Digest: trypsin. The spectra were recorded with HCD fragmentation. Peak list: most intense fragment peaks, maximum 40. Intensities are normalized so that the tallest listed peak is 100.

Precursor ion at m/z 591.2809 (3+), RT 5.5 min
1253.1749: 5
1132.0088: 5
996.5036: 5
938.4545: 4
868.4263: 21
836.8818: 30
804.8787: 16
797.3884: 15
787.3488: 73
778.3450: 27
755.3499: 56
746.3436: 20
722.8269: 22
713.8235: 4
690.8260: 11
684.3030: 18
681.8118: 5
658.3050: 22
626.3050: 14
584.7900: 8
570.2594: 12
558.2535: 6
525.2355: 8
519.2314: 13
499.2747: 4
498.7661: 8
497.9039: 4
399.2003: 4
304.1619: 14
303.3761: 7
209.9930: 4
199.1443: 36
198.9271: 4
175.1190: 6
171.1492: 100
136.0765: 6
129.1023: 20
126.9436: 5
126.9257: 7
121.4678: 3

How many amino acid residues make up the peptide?
It has 15 residues.

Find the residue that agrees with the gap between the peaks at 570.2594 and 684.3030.
gap=114.0436; residue=asparagine (N); residue mass=114.0429

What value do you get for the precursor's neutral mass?
Applying (m/z − 1.00728) × 3 yields 1770.821 Da.

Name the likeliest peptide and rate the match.
- VVEEM[Oxidation]GDKALNHEER (prob. 0.99)

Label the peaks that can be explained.
mz,ion
171.1492,a2
175.1190,y1
199.1443,b2
304.1619,y2
399.2003,y6^2
498.7661,y8^2
525.2355,y13^3
558.2535,y14^3
570.2594,y4
584.7900,y10^2
626.3050,y11-64^2
658.3050,y11^2
684.3030,y5
690.8260,y12-64^2
713.8235,y12-18^2
722.8269,y12^2
755.3499,y13-64^2
778.3450,y13-18^2
787.3488,y13^2
797.3884,y6
804.8787,y14-64^2
836.8818,y14^2
868.4263,y7